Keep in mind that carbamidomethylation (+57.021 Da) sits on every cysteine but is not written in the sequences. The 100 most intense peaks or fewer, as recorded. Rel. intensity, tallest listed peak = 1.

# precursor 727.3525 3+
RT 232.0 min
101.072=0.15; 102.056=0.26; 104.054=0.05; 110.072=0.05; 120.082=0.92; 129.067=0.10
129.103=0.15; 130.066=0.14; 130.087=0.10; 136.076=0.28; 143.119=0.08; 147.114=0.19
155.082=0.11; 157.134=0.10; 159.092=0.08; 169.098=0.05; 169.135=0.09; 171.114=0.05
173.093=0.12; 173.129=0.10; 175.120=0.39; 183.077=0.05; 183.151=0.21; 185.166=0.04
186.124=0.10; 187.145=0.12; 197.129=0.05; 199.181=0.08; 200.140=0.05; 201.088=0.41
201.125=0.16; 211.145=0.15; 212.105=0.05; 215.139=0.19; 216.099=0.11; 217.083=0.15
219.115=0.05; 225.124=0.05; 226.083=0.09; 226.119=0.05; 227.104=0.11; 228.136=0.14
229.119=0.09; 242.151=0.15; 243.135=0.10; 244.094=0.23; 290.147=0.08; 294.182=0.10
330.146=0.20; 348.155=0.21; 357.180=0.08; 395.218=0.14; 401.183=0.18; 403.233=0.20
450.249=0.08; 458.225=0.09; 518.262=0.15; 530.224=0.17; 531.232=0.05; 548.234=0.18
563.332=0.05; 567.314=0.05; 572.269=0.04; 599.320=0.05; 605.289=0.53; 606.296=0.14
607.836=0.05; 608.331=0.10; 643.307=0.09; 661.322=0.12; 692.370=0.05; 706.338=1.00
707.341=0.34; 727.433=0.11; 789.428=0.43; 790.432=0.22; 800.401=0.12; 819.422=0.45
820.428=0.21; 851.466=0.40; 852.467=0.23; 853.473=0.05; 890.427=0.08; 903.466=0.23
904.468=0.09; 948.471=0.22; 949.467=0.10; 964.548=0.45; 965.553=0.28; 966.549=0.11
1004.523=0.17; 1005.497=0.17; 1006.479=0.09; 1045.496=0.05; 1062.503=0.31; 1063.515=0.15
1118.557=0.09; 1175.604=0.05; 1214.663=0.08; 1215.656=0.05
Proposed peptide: EAFAELQTDINELTSDLDR (firm, 99%)
Modified residues: none | Formula: C92H146N24O37 | Calculated monoisotopic mass: 2179.0281 Da | Mass error: +3.5 ppm | Explained intensity: 59% | Backbone bonds with an ion: 15 of 18 | Source protein: Plexin-A2 (PLXNA2, O75051) | Position in protein: 1291-1309 | Species: Homo sapiens | Order taken from the database: E1-A2, A4-E5, Q7-T8
Ion assignments:
101.072 Imm-Q
102.056 a1
120.082 Imm-F
173.093 a2
175.120 y1
183.077 b2-H2O
187.145 int LT-CO
197.129 int LT-H2O
200.140 int IN-CO
201.088 b2
201.125 int DI-CO
215.139 int LT
216.099 int NE-CO
217.083 int TD
219.115 int AF
225.124 int EL-H2O
226.083 int NE-H2O
228.136 int IN
229.119 int DI
242.151 int LQ
243.135 int EL
244.094 int NE
290.147 y2
330.146 b3-H2O
348.155 b3
357.180 int INE
401.183 b4-H2O
403.233 y3
458.225 int LQTD
518.262 y4
530.224 b5-H2O
531.232 b5-H2O+i
548.234 b5
605.289 y5
606.296 y5+i
643.307 b6-H2O
661.322 b6
706.338 y6
707.341 y6+i
819.422 y7
820.428 y7+i
890.427 b8
948.471 y8
949.467 y8+i
1045.496 y9-NH3
1062.503 y9
1063.515 y9+i
1118.557 b10
1175.604 y10

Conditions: The sample was taken from Homo sapiens. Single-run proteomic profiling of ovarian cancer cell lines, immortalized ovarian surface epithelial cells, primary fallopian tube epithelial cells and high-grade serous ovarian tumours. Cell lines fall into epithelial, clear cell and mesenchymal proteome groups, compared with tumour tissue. Conditions of this sample: material: cell line; clinical group: cervical cancer; strain: ME180C13. Peptides were produced with trypsin as the protease. Fragmentation technique: HCD.